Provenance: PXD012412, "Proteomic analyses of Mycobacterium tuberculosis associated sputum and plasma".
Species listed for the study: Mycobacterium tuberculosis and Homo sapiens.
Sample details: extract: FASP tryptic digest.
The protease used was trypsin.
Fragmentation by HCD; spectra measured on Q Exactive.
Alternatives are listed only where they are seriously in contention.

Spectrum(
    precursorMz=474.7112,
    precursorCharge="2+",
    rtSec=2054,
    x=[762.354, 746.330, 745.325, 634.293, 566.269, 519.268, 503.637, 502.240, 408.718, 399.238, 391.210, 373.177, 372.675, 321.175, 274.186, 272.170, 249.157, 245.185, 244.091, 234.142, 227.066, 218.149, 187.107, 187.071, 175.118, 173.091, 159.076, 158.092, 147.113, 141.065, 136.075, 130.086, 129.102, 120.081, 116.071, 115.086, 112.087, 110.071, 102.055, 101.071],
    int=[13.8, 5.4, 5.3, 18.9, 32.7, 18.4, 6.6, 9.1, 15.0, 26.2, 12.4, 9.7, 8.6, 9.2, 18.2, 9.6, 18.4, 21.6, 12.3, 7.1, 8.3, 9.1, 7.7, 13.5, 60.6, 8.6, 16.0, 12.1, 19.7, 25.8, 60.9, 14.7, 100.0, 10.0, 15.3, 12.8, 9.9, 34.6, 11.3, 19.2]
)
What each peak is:
y1	175.118
y3	391.210
y4	519.268
y5	634.293
y6	762.354
b2	187.071
y1-NH3	158.092
y4-NH3	502.240
y6-NH3	745.325
y6-H2O²⁺	372.675
a2	159.076
imm. Q	101.071
imm. R-NH3	112.087
Proposed sequence: ADQDQCIR - 99%
Precursor mass error: -5.5 ppm | Bond coverage: 5 of 7 | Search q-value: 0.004 | Protein: Haptoglobin (HP, P00738) | Neutral mass: 947.408 Da | Termini: one end was not made by the enzyme | Stretches of unproven order: A1-D2, C6-I7